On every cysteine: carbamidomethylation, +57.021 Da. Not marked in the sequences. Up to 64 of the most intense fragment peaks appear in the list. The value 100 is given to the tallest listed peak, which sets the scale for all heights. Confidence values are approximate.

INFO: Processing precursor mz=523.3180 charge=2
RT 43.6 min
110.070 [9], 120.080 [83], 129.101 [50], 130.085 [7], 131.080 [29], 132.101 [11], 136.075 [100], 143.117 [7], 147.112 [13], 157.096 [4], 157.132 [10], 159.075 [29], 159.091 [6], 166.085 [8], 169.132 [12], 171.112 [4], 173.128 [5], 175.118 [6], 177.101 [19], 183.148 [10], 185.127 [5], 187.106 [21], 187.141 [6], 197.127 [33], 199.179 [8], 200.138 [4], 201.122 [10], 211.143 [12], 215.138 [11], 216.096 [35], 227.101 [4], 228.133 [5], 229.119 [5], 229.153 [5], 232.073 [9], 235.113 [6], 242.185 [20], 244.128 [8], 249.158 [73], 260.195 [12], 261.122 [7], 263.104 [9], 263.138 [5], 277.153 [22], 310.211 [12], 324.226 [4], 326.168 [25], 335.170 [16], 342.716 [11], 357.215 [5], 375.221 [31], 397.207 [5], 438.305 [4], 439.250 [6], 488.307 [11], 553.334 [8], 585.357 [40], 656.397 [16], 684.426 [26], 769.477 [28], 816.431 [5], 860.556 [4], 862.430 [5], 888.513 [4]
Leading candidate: YILAPLDLK [0.99]
Explained intensity: 45% | Bond coverage: 7 of 8 | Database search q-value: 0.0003 | Measured neutral mass: 1044.621 Da
Ions assigned:
147.112: y1
260.195: y2
375.221: y3
488.307: y4
585.357: y5
656.397: y6
769.477: y7
277.153: b2
129.101: y1-H2O
130.085: y1-NH3
242.185: y2-H2O
357.215: y3-H2O
249.158: a2
326.168: internal-PLD
397.207: internal-APLD
439.250: internal-PLDL
136.075: imm(Y)

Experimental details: Sample details: organism: human gut metagenome; material: feces (ex vivo cultured gut microbiota). Cleaved with trypsin. Measured on Orbitrap Exploris 480 (HCD).